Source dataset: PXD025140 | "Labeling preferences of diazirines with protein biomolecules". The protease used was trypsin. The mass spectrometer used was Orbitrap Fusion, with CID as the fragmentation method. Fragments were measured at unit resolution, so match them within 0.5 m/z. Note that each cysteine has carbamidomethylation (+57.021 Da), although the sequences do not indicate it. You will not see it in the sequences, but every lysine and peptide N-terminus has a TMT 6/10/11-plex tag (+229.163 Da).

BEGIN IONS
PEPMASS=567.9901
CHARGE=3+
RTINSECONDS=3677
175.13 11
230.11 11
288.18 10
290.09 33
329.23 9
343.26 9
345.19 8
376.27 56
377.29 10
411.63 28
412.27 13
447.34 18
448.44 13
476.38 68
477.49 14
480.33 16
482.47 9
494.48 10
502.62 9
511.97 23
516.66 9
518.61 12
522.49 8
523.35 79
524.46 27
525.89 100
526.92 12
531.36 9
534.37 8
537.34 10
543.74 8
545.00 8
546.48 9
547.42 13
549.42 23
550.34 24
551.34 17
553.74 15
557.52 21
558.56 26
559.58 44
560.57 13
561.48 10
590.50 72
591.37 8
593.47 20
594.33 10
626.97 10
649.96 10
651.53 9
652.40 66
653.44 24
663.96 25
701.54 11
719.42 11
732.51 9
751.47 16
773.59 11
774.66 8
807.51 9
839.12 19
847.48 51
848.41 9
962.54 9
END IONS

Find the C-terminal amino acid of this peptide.
Residue: lysine (K).

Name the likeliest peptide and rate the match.
IHLGGDEVEFK, high

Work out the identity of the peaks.
y1+ +K at 376.27, y2+ +F at 523.35, y3+ +E at 652.40, y4+ +V at 751.47, b1+ +I at 343.26, b2+ +H at 480.33, b3+ +L at 593.47, b7++ at 476.38, b8++ +V at 525.89, b9++ +E at 590.50, b10++ +F at 663.96, y1+ 13C at 377.29, y2+ 13C at 524.46, y3+ 13C at 653.44